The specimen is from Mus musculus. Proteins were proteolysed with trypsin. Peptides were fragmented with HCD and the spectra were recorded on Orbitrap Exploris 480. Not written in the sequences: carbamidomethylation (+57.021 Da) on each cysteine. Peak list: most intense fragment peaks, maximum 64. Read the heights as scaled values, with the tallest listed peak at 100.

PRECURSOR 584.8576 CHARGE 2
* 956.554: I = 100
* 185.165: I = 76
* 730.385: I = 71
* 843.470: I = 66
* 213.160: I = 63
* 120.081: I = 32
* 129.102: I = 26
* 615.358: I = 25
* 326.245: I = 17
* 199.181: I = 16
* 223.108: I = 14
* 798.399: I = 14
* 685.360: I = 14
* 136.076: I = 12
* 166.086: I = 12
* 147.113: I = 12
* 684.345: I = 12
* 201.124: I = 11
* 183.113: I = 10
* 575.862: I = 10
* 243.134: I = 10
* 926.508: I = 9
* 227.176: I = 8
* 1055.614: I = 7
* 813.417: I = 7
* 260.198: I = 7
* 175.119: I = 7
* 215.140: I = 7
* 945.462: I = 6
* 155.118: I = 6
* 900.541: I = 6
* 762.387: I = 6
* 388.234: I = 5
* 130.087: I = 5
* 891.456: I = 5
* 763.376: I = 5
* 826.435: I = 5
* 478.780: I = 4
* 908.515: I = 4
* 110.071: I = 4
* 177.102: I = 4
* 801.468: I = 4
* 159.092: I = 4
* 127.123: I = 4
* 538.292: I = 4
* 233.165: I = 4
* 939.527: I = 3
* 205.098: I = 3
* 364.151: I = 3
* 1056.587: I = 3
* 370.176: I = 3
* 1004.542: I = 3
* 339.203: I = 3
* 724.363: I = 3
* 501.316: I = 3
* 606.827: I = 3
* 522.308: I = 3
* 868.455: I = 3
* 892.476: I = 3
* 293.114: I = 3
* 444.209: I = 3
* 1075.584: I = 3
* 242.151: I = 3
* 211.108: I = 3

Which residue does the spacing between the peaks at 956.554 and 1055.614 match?
Measured gap 99.060 versus residue mass 99.068: a match to valine (V).

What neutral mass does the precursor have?
The calculation (m/z − 1.00728) × 2 returns 1167.701 Da.

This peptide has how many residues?
Its length is 10 residues.

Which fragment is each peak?
175.12 → y1
388.23 → y3
501.32 → y4
615.36 → y5
730.39 → y6
843.47 → y7
956.55 → y8
478.78 → y8^2
1055.61 → y9
213.16 → b2
326.25 → b3
939.53 → y8-17
185.17 → a2
199.18 → int. LL-28
227.18 → int. LL

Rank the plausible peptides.
  LVLLDNLNVR [99%]

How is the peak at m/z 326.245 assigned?
Ion: b3. m/z: 326.245. Corresponds to the first 3 residues (LVL), charge 1+.

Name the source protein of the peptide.
Dolichyl-diphosphooligosaccharide--protein glycosyltransferase 48 kDa subunit (Ddost, O54734), residues 33 to 42.